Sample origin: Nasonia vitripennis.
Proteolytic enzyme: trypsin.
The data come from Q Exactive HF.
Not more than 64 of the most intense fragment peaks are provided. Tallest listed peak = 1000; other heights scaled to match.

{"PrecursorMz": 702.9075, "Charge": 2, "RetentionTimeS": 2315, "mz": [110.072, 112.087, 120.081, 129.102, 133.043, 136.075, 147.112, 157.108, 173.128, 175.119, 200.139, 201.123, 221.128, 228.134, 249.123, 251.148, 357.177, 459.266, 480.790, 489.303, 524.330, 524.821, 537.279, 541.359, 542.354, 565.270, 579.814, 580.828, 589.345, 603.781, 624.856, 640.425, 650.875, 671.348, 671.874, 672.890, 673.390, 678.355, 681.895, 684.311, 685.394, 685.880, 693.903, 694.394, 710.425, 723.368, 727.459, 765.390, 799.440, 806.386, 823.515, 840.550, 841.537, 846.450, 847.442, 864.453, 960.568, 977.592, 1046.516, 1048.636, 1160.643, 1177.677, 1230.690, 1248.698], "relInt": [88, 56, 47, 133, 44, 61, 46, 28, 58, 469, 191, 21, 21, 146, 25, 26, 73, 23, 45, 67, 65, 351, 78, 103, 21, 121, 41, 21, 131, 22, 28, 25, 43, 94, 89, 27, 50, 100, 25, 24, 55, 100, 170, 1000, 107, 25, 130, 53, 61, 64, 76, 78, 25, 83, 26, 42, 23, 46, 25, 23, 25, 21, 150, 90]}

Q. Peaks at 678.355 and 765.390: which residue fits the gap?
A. A gap of 87.035 fits serine (S), residue mass 87.032.

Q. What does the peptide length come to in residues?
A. 12 residues in total.

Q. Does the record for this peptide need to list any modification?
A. No, none.

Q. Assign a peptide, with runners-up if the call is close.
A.
* NIEAHLSVPLRR (near certain, 99%)

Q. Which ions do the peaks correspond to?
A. 175.119 is y_1 +R, 541.359 is y_4 +PLR, 640.425 is y_5 +V, 727.459 is y_6 +S, 840.550 is y_7 +L, 977.592 is y_8 +H, 489.303 is y_8(2+), 1048.636 is y_9 +A, 524.821 is y_9(2+), 1177.677 is y_10 +E, 589.345 is y_10(2+), 228.134 is b_2 +NI, 357.177 is b_3 +E, 565.270 is b_5 +AH, 678.355 is b_6 +L, 765.390 is b_7 +S, 864.453 is b_8 +V, 1230.690 is b_11 +PLR, 157.108 is y_1-H2O, 524.330 is y_4-NH3, 710.425 is y_6-NH3, 823.515 is y_7-NH3, 960.568 is y_8-NH3, 480.790 is y_8-NH3(2+), 1160.643 is y_10-NH3, 580.828 is y_10-NH3(2+), 846.450 is b_8-H2O, 847.442 is b_8-NH3, 200.139 is a_2, 537.279 is a_5, 693.903 is prec-H2O(2+), 694.394 is prec-NH3(2+), 173.128 is internal LS-CO, 201.123 is internal LS, 251.148 is internal HL, 110.072 is imm(H), 112.087 is imm(R-NH3)

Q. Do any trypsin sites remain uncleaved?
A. 1: after R11.